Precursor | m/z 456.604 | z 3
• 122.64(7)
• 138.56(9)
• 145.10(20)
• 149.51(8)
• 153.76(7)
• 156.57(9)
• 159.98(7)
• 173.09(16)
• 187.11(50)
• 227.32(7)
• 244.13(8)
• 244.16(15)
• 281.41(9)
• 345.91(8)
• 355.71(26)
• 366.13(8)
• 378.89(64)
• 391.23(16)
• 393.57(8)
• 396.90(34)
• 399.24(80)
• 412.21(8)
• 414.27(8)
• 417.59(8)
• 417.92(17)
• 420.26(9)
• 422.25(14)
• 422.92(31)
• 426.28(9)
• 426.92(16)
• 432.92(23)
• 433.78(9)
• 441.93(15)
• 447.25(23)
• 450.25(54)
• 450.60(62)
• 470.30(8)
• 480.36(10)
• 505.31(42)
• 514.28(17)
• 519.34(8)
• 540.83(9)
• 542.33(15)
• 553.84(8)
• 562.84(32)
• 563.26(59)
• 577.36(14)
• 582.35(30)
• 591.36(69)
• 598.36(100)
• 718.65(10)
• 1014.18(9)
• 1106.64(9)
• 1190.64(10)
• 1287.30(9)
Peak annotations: y2 (187.11) | y4 (414.27) | y5 (542.33) | y7++ (355.71) | y8++ (391.23) | y11++ (562.84) | y12++ (598.36) | y12+++ (399.24) | y13+++ (422.92) | b2 (173.09) | b3 (244.13) | b12++ (591.36) | y11-H2O++ (553.84) | b12-H2O++ (582.35) | a2 (145.10) | parent-H2O+++ (450.60)
Plausible peptides:
1. TAASKKAPAQKVPA | 0.99
Theoretical neutral mass: 1366.7932 Da
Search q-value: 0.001
Protein: Large ribosomal subunit protein eL14 (RPL14, P50914)
Residues: 167-180
Stretches of unproven order: S4-K6, P8-A9, K11-V12, P13-A14

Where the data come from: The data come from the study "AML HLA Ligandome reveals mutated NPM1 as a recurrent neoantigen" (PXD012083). Organism of origin: Homo sapiens. Sample conditions: material: peripheral blood mononuclear cells; clinical group: acute myeloid leukemia; extract: HLA-bound peptides (immunoprecipitation). Measurement was carried out with no protease digestion. The technique used to fragment the peptides was CID.